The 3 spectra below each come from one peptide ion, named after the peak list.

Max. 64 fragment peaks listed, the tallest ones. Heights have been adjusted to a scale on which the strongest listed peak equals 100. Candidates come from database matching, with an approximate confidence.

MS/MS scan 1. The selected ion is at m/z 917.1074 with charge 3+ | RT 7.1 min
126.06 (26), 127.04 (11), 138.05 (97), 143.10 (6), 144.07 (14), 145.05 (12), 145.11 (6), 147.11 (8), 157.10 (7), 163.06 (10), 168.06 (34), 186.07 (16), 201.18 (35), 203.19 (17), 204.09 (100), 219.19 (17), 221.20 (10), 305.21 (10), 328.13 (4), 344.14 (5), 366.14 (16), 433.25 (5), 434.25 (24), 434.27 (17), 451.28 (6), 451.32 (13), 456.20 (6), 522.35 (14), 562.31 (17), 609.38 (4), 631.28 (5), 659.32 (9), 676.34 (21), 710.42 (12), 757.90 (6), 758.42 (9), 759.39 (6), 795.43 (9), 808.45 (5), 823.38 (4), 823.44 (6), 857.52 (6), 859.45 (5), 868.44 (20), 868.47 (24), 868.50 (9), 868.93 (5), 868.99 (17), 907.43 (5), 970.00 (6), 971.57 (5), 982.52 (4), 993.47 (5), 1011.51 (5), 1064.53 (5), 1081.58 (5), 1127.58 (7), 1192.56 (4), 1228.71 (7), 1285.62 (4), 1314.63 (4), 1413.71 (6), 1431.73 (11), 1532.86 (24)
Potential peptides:
  [iTRAQ8plex]-EQNFTSAK[iTRAQ8plex] plus an N-glycan near 1216 Da; its composition is open - 0.90
Fragment annotation:
ion	m/z
HexNAc	204.09
HexNAc fragment	138.05
HexNAc-2H2O	168.06
b1	434.25
Y1++	868.47
Y0	1532.86
b3	676.34
b2	562.31
HexNAc-H2O	186.07
HexHexNAc	366.14
HexNAc fragment	144.07
y2	522.35
y1	451.32
a4	795.43
b3-NH3	659.32
Y2++	970.00
b4	823.44
y7-H2O	1081.58
b7-H2O	1064.53
b6	1011.51
y3	609.38

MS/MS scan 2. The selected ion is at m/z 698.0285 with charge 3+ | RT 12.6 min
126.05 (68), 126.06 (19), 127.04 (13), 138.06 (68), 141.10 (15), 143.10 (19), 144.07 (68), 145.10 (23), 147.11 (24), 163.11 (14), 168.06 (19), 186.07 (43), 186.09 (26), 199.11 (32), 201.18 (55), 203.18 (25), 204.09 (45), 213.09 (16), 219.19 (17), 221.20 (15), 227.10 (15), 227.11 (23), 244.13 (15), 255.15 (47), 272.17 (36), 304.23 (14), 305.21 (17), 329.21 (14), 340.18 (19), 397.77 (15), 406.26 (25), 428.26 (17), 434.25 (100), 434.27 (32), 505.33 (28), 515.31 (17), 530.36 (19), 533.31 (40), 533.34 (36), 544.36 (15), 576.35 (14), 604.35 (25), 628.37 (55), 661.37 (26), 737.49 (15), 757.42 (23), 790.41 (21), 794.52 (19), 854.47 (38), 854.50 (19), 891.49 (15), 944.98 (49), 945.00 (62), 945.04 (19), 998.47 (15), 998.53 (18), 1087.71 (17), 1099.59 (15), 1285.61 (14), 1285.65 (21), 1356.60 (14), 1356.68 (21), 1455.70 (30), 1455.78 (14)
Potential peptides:
  [iTRAQ8plex]-EVAGETGSPELSGVPR with O-linked sugar of composition HexNAc1 (+203.079 Da); the site is not settled - 0.90
Fragment annotation:
ion	m/z
b1	434.25
HexNAc fragment	138.06
HexNAc fragment	144.07
Y0++	945.00
y6	628.37
y2-NH3	255.15
HexNAc	204.09
HexNAc-H2O	186.07
y8	854.47
y2	272.17
a2	505.33
b4	661.37
a1	406.26
b3	604.35
y7	757.42
y13	1285.65
b5	790.41
y14	1356.68
HexNAc-2H2O	168.06
y10	998.53
whole tag	305.21
y4	428.26
b2-H2O	515.31
y11	1099.59

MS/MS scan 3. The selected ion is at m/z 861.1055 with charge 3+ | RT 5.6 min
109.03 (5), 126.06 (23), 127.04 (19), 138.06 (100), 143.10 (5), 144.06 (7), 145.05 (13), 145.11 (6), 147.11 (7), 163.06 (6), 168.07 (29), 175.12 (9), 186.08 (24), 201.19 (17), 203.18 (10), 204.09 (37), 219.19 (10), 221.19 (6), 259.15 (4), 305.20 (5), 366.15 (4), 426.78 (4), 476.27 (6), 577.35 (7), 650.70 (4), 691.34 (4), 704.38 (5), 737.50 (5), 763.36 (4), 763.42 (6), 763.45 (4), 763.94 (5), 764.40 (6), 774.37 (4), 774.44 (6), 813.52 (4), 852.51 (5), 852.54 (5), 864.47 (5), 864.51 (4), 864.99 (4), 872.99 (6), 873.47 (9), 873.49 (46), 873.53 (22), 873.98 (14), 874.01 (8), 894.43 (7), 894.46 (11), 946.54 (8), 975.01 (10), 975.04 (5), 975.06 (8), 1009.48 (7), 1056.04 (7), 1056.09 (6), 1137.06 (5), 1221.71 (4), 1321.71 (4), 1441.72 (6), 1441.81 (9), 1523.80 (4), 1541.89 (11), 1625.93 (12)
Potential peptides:
  [iTRAQ8plex]-K[iTRAQ8plex]DNTTVTR with an N-glycan of about 1038 Da, composition not settled - 0.90
Fragment annotation:
ion	m/z
HexNAc fragment	138.06
Y1++	873.49
HexNAc	204.09
HexNAc-2H2O	168.07
HexNAc-H2O	186.08
HexNAc fragment	144.06
y4	476.27
b2	852.54
Y2++	975.04
Y3+++	704.38
b1	737.50
HexHexNAc	366.15
b2++	426.78

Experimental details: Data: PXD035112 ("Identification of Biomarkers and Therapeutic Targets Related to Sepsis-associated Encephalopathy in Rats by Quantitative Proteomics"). This one is from Rattus norvegicus. Experimental condition: strain: Sprague-Dawley; material: whole brain tissue; time: 24 h after surgery; mixed groups: cecal ligation and puncture sepsis and sham surgery. enzyme=trypsin. Acquisition was done on TripleTOF 5600.